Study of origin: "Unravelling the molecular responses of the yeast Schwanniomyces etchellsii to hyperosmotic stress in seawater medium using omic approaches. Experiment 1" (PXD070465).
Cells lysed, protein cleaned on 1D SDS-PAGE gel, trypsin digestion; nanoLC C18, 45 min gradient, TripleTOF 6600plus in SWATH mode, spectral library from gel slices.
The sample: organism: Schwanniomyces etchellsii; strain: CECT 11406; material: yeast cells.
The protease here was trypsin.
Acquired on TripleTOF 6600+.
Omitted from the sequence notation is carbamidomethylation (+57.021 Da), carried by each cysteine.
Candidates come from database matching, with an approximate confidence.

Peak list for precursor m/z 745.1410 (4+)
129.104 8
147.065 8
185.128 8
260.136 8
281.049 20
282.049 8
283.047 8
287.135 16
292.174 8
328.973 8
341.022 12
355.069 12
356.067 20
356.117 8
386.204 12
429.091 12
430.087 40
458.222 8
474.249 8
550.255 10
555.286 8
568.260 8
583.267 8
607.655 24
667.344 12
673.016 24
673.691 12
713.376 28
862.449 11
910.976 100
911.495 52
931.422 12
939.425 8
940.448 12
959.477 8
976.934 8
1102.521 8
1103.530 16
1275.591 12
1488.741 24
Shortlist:
#1 LSNGNVVSCLIPGEGHNLQEHHVVLVR	60%
Neutral mass: 2976.535 Da
Fragment matches:
910.976	y16++
607.655	y16+++
667.344	b7-NH3+
931.422	b9+
862.449	y15++